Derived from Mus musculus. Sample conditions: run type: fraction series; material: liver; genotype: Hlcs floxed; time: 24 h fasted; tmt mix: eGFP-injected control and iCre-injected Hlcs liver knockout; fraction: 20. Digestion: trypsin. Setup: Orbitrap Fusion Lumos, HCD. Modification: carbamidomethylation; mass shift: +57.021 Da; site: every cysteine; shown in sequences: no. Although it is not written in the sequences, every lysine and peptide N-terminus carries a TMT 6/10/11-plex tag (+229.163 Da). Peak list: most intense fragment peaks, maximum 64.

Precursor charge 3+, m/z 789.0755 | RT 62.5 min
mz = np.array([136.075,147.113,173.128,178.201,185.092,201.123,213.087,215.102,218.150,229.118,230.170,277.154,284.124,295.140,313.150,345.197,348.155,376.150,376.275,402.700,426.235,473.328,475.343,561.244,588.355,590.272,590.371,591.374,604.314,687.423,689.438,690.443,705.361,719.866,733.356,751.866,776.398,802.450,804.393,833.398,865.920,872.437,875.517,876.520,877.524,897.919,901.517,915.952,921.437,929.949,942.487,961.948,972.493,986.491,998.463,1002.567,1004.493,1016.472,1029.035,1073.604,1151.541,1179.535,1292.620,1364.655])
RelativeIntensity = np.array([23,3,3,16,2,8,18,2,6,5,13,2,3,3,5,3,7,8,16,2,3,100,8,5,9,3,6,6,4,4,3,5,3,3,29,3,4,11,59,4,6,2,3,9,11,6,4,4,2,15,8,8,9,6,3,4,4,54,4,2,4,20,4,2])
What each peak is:
m/z 136.075: imm. Y
m/z 173.128: int TV-CO
m/z 185.092: int PD-CO
m/z 201.123: int TV
m/z 213.087: int PD
m/z 215.102: int VD
m/z 230.170: intact tag
m/z 277.154: int YL
m/z 284.124: int APD
m/z 345.197: b1
m/z 376.150: int PDY
m/z 376.275: y1
m/z 473.328: y2
m/z 588.355: y3
m/z 604.314: b4
m/z 687.423: y4
m/z 705.361: a5
m/z 733.356: b5
m/z 776.398: a6
m/z 802.450: y5
m/z 804.393: b6
m/z 901.517: y6
m/z 998.463: b8-H2O
m/z 1002.567: y7
m/z 1016.472: b8
m/z 1073.604: y8
m/z 1151.541: a9
m/z 1179.535: b9
m/z 1292.620: b10
Best candidate: N[Deamidated]TGTEAPDYLATVDVDPK
Probability correct: 99%
Runners-up: none
Modified residues: deamidation on N1
Calculated mass: 2364.2102 Da
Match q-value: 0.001
Precursor neutral mass: 2364.205 Da